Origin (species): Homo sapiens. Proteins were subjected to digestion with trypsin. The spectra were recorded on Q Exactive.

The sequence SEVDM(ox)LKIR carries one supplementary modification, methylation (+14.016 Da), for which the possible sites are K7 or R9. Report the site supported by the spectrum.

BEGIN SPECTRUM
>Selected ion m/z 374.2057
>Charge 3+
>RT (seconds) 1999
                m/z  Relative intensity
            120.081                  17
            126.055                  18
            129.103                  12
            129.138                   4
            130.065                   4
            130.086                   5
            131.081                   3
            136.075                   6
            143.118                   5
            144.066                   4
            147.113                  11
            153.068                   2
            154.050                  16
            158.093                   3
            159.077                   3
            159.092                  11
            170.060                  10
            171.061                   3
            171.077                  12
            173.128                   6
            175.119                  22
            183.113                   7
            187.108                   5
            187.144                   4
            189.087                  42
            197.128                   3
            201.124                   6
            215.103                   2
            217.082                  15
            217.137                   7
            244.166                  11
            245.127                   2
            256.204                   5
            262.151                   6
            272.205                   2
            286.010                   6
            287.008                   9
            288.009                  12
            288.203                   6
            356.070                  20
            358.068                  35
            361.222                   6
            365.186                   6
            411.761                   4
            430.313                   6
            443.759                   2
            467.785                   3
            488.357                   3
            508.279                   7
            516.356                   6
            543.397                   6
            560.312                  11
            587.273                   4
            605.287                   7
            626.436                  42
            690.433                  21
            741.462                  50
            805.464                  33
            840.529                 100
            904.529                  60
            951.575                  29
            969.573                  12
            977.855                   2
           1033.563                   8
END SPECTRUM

Ion evidence (y_1 at 175.119 and y_2 at 288.203) fits K7, not R9. Modification site K7, peptide SEVDM(ox)LK(me)IR.

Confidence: very likely
Fragment annotation: 175.119 [y_1]; 288.203 [y_2]; 430.313 [y_3]; 543.397 [y_4]; 272.205 [y_4^2]; 690.433 [y_5]; 805.464 [y_6]; 904.529 [y_7]; 1033.563 [y_8]; 217.082 [b_2]; 158.093 [y_1-NH3]; 626.436 [y_5-CH4SO]; 741.462 [y_6-CH4SO]; 840.529 [y_7-CH4SO]; 443.759 [y_7-H2O^2]; 969.573 [y_8-CH4SO]; 508.279 [y_8-H2O^2]; 189.087 [a_2]